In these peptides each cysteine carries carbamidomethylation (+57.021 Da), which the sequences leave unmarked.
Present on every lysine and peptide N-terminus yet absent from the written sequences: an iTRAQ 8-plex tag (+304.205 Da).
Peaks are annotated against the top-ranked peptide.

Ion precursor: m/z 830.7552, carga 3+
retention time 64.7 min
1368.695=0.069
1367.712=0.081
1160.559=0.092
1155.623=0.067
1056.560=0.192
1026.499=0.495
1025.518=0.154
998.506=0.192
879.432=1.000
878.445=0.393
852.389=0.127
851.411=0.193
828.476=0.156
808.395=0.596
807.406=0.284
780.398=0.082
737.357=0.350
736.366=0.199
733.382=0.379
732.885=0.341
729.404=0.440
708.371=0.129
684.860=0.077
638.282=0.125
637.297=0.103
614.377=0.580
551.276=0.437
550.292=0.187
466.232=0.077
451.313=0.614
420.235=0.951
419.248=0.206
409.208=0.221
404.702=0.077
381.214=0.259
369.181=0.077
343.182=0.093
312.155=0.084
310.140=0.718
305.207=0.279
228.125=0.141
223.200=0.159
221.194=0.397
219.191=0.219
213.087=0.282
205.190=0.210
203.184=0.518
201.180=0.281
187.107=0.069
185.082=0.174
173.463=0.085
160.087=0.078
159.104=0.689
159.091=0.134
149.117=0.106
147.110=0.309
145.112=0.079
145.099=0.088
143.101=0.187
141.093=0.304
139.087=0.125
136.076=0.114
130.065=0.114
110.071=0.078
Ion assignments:
m/z 451.313: y1 +K
m/z 614.377: y2 +Y
m/z 729.404: y3 +D
m/z 828.476: y4 +V
m/z 1056.560: y7 +GGN
m/z 1155.623: y8 +V
m/z 1367.712: y10 +PD
m/z 732.885: y11++ +P
m/z 420.235: b1 +N(+0.98)
m/z 551.276: b2 +M
m/z 737.357: b3 +W
m/z 808.395: b4 +A
m/z 879.432: b5 +A
m/z 1026.499: b6 +F
m/z 780.398: a4
m/z 998.506: a6
m/z 213.087: int(PD)
m/z 310.140: int(PPD)
m/z 312.155: int(PDV)
m/z 409.208: int(PPDV)
m/z 136.076: immonium Y
m/z 159.091: immonium W
m/z 733.382: y11++ iso1
Leading candidate: N(+0.98)MWAAFPPDVGGNVDYK, 98%
Modified residues: deamidation on N1 | Chemical formula: C100[13C]14H168N26[15N]2O32S | Monoisotopic mass: 2489.2511 Da | Error: -2.9 ppm | Intensity explained: 53% | Bonds covered: 13 of 16 | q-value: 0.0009 | Residues whose order the peaks leave open: P8-D9, G11-N13

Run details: Derived from Sus scrofa domesticus. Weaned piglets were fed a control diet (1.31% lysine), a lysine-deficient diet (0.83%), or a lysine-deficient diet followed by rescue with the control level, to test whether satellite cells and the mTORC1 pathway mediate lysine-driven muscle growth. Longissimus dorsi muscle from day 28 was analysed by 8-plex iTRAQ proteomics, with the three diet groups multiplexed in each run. Recorded for this sample: run type: fraction series; strain: Duroc x Landrace x Large White crossbred; material: longissimus dorsi skeletal muscle; multiplexed diets: control (1.31% lysine), lysine deficiency (0.83% lysine), lysine rescue, pooled reference; fraction: 14. Peptides were produced with trypsin as the protease. Recorded with HCD fragmentation (instrument: Orbitrap Fusion).